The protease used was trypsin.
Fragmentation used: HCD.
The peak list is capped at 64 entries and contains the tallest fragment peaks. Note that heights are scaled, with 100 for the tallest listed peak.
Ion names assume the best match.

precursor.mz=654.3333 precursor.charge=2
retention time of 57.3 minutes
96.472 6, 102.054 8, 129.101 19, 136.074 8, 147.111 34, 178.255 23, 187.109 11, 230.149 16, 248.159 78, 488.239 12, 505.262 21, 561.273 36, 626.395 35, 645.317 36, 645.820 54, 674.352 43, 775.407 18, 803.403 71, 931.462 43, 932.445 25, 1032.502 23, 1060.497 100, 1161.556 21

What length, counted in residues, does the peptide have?
Length: 10 residues.

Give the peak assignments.
147.11,y_1 +K
248.16,y_2 +T
505.26,y_4 +QE
561.27,b_4
674.35,b_5 +L
803.40,b_6 +E
931.46,b_7 +Q
1060.50,b_8 +E
1161.56,b_9 +T
129.10,y_1-H2O
230.15,y_2-H2O
488.24,y_4-NH3
775.41,a_6
1032.50,a_8
645.32,parent-H2O²⁺
645.82,parent-NH3²⁺
102.05,imm(E)

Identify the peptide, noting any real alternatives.
RFQELEQETK (near certain)

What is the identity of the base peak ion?
Ion: b_8. m/z: 1060.497. Corresponds to the first 8 residues (RFQELEQE), charge 1+.

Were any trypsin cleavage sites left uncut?
1 (after R1).

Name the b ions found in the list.
b4, b5, b6, b7, b8 and b9.